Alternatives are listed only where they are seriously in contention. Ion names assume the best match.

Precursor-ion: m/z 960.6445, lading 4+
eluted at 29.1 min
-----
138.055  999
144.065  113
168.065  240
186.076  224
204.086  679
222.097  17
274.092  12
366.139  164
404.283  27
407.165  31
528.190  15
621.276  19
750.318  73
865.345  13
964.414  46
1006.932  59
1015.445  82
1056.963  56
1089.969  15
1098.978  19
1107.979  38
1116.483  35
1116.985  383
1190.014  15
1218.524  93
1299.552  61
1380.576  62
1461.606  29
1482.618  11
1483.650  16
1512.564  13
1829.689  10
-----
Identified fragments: y6 = 621.28, y7 = 750.32, y8 = 865.35, y9 = 964.41, y14 = 1512.56, b1 = 404.28, ox HexNAc fragment = 138.06, ox HexNAc fragment = 144.07, ox HexNAc-2H2O = 168.07, ox HexNAc-H2O = 186.08, ox HexNAc = 204.09, ox HexHexNAc = 366.14, ox Hex2HexNAc = 528.19, Y0++ = 1015.45, Y1++ = 1116.99, Y1+Fuc++ = 1190.01, Y2++ = 1218.52, Y3++ = 1299.55, Y4++ = 1380.58, Y5++ = 1461.61
Proposed peptide: (tmtpro)-VN(HexNAc5Hex4Fuc1)GSC(cam)EDVDEC(cam)ATGGR
Est. probability: 90%
PTMs: a TMTpro tag on the N-terminus, an N-glycan of composition HexNAc5Hex4Fuc1 on N2, carbamidomethylation on C5 and carbamidomethylation on C11 | Chemical formula: C142[13C]7H244N28[15N]2O82S2 | Intensity explained: 91% | Backbone bonds with an ion: 6 of 15 | Organism: Homo sapiens | Observed mass: 3838.549 Da | Stretches of unproven order: G3-D7, C11-R16

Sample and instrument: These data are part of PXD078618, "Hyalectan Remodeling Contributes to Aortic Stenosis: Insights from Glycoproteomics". Taxonomy: Homo sapiens. Recorded for this sample: material: aortic valve leaflet; extract: guanidine HCl extract, glycopeptide enriched (HILIC-Z); multiplexed groups: control valve, noncalcified and calcified regions of diseased valve, pooled reference. Protease for the digest: trypsin. The peptide ions were fragmented by HCD; the mass spectrometer was Orbitrap Ascend.